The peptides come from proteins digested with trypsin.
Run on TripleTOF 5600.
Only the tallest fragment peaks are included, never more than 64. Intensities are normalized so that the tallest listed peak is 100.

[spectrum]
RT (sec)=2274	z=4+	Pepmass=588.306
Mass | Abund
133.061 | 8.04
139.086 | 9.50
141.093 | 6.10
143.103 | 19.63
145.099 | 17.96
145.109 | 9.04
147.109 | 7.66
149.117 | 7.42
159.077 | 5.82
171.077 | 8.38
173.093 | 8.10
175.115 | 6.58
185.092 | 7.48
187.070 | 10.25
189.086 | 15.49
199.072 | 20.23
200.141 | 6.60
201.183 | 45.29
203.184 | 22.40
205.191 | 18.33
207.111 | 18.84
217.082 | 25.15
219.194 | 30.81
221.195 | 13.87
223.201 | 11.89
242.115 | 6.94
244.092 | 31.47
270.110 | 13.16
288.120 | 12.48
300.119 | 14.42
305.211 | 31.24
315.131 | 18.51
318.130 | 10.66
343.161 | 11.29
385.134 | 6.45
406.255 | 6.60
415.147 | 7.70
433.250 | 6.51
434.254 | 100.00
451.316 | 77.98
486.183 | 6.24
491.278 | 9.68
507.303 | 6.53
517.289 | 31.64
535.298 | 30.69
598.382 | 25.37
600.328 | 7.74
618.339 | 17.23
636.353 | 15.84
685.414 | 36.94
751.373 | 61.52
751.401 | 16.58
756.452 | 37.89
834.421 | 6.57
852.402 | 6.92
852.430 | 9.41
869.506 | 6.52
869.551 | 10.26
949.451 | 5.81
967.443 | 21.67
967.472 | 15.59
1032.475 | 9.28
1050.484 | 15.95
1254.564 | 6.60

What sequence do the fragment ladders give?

The precursor ion (m/z 588.306, charge 4+) has a neutral mass of 2349.195 Da.

y ladder as read from the C-terminus, with water plus a proton (19.018) as the base:
y1 451.316: +432.298 = K(+304.21)
y2 598.382: +147.066 = F
y3 685.414: +87.032 = S
y4 756.452: +71.038 = A
y5 869.551: +113.099 = L/I
Step from the last y ion to MH+: 1480.65 = a gap, left open

Start at 1.007 (a proton) and follow the b series from the N-terminus:
b1 434.254: +433.247 = E with the terminal +304.21
b2 535.298: +101.044 = T
b3 636.353: +101.055 = T
b4 751.373: +115.020 = D
b5 852.430: +101.057 = T
b6 967.443: +115.013 = D
b(n) 1254.564: +287.121 = a gap consistent with T + W

b 1254.564 plus y 869.551 differs from the neutral mass plus two protons by 227.09 = a gap, left open

Together the steps give (itraq8)-ETTDTD(287.121 Da)(227.09 Da)LASFK(itraq8), with each open stretch written as its mass. I and L are not distinguished.

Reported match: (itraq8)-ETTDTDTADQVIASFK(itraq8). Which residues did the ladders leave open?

The gap of 287.121 is TAD, calculated 287.112.
The gap of 227.09 is QV, calculated 227.127.
The peptide's calculated mass is 2349.216 Da.

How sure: confident, 99%
Peak identities:
| m/z | ion |
|---|---|
| 451.316 | y1 |
| 598.382 | y2 |
| 685.414 | y3 |
| 756.452 | y4 |
| 869.551 | y5 |
| 434.254 | b1 |
| 535.298 | b2 |
| 636.353 | b3 |
| 751.373 | b4 |
| 852.430 | b5 |
| 967.443 | b6 |
| 1254.564 | b9 |
| 517.289 | b2-18 |
| 618.339 | b3-18 |
| 834.421 | b5-18 |
| 949.451 | b6-18 |
| 1050.484 | b7-18 |
| 406.255 | a1 |
| 507.303 | a2 |
| 159.077 | AS internal |
| 173.093 | TA internal |
| 187.070 | AD internal |
| 189.086 | TD-28 internal |
| 199.072 | TD-18 internal |
| 217.082 | TD internal |
| 244.092 | DQ internal |
| 288.120 | DTA internal |
| 300.119 | TTD-18 internal |
| 315.131 | ADQ internal |
| 318.130 | TTD internal |
| 343.161 | DQV internal |
| 305.211 | intact tag |